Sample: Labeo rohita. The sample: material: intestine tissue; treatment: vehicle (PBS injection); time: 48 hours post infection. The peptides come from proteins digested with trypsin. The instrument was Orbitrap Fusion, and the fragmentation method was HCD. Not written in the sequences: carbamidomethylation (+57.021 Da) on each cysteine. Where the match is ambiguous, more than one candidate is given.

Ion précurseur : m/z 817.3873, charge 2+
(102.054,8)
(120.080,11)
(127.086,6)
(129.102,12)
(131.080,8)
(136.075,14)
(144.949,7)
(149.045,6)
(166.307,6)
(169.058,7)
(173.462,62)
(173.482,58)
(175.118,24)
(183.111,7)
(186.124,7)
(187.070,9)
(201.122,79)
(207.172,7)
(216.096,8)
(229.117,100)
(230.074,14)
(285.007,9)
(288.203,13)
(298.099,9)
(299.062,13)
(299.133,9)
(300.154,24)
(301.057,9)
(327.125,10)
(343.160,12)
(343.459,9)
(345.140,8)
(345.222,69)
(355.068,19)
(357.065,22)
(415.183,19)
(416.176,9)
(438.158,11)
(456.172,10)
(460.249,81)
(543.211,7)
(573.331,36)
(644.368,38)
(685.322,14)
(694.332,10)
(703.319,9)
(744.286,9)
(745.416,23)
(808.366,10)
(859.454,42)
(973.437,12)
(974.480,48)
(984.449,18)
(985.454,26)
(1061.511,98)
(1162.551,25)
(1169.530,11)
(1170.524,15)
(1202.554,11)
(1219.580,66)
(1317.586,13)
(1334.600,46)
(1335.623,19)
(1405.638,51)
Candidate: VEADGTSDNTALN(+0.98)GIR, probability 99%
PTMs: deamidation on N13 | Calculated mass: 1632.7591 Da | Precursor error: +0.6 ppm | Backbone bonds with an ion: 14 of 15 | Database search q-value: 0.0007 | Precursor neutral mass: 1632.760 Da
Identified fragments:
175.12  y1+ +R
288.20  y2+ +I
345.22  y3+ +G
460.25  y4+ +N(+0.98)
573.33  y5+ +L
644.37  y6+ +A
745.42  y7+ +T
859.45  y8+ +N
974.48  y9+ +D
1061.51  y10+ +S
1162.55  y11+ +T
1219.58  y12+ +G
1334.60  y13+ +D
1405.64  y14+ +A
703.32  y14++
229.12  b2+ +VE
300.15  b3+ +A
415.18  b4+ +D
1202.55  y12-NH3+
1317.59  y13-NH3+
694.33  y14-H2O++
201.12  a2+
808.37  precursor-H2O++
187.07  internal-AD
216.10  internal-NT
230.07  internal-DN
345.14  internal-ADGT
102.05  imm E